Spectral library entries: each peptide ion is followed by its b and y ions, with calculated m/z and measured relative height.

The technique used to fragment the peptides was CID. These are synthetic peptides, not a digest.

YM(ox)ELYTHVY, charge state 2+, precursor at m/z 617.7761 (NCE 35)
182.081 = 2 "y1+"
260.132 = 1 "y4++"
281.150 = 8 "y2+"
311.106 = 36 "b2+"
341.663 = 1 "y5++"
398.205 = 1 "y6++"
418.208 = 12 "y3+"
440.149 = 24 "b3+"
477.705 = 52 "b7++"
519.256 = 30 "y4+"
527.239 = 70 "b8++"
536.244 = 11 "y8++"
553.233 = 29 "b4+"
682.320 = 57 "y5+"
716.296 = 11 "b5+"
795.404 = 29 "y6+"
817.344 = 5 "b6+"
924.446 = 100 "y7+"
954.403 = 17 "b7+"
1053.471 = 10 "b8+"
1071.482 = 5 "y8+"

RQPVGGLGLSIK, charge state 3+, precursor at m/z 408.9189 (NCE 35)
143.087 = 1 "b2++"
147.113 = 3 "y1+"
174.118 = 1 "y3++"
191.614 = 4 "b3++"
230.660 = 1 "y4++"
241.148 = 46 "b4++"
259.171 = 3 "y5++"
260.197 = 3 "y2+"
269.658 = 7 "b5++"
285.167 = 22 "b2+"
298.169 = 11 "b6++"
315.713 = 9 "y6++"
344.224 = 13 "y7++"
347.229 = 11 "y3+"
354.711 = 100 "b7++"
372.734 = 22 "y8++"
382.220 = 1 "b3+"
383.222 = 18 "b8++"
439.764 = 10 "b9++"
460.313 = 12 "y4+"
470.795 = 1 "y10++"
481.288 = 24 "b4+"
483.280 = 6 "b10++"
517.334 = 100 "y5+"
534.824 = 1 "y11++"
538.310 = 10 "b5+"
539.822 = 5 "b11++"
595.331 = 20 "b6+"
630.419 = 6 "y6+"
687.440 = 3 "y7+"
708.415 = 2 "b7+"
744.461 = 54 "y8+"
765.437 = 1 "b8+"

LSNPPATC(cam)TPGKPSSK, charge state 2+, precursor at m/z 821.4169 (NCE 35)
234.145 = 1 "y2+"
315.166 = 1 "b3+"
321.177 = 1 "y3+"
401.227 = 1 "y8++"
412.219 = 1 "b4+"
418.230 = 26 "y4+"
481.242 = 1 "y9++"
509.272 = 1 "b5+"
546.325 = 2 "y5+"
580.309 = 2 "b6+"
603.346 = 2 "y6+"
615.811 = 8 "y12++"
661.332 = 1 "b13++"
664.337 = 100 "y13++"
681.357 = 3 "b7+"
700.399 = 21 "y7+"
704.848 = 2 "b14++"
721.359 = 40 "y14++"
748.364 = 2 "b15++"
764.875 = 6 "y15++"
801.446 = 7 "y8+"
841.387 = 3 "b8+"
942.435 = 11 "b9+"
961.477 = 8 "y9+"
1039.488 = 1 "b10+"
1062.525 = 9 "y10+"
1096.509 = 1 "b11+"
1133.562 = 3 "y11+"
1224.604 = 13 "b12+"
1230.615 = 17 "y12+"
1321.657 = 1 "b13+"
1327.667 = 12 "y13+"
1408.689 = 1 "b14+"
1441.710 = 1 "y14+"
1495.721 = 1 "b15+"
1528.742 = 1 "y15+"